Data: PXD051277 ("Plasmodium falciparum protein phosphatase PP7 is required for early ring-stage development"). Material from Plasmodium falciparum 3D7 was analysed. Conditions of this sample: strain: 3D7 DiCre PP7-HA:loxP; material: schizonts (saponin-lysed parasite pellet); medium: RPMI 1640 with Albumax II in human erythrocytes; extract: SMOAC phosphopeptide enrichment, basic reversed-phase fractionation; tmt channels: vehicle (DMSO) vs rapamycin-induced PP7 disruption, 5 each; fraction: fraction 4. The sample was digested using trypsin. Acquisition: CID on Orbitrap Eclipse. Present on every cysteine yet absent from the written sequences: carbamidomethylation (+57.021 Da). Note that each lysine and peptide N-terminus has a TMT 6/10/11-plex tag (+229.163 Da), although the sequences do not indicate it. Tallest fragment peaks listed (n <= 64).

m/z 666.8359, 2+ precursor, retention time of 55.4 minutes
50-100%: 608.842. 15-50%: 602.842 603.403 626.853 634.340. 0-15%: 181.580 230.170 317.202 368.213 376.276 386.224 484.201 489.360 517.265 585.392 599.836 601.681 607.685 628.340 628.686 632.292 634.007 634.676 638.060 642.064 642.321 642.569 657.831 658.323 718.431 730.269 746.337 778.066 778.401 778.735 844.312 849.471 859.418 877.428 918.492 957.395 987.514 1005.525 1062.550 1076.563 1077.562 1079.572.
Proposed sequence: SS[Phospho]MDNIK
Estimated probability: 99%
Runners-up: nothing close
Modifications: phosphorylation on S2
Matched intensity: 33%
Backbone bonds with an ion: 6 of 6
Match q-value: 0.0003
Organism: Plasmodium falciparum
Measured neutral mass: 1331.657 Da
Order not fixed by the main ion series: none
Peak labels:
ion	m/z
cleaved tag	230.170
b1	317.202
y1	376.276
b2-H3PO4	386.224
b2	484.201
y2	489.360
b3-H3PO4	517.265
y3-H2O	585.392
y3	603.403
b4-H3PO4	632.292
precursor-H2O²⁺	657.831
precursor-NH3²⁺	658.323
y4	718.431
b4	730.269
b5-H3PO4	746.337
b5	844.312
y5	849.471
b6-H3PO4	859.418
y6-H3PO4	918.492
b6	957.395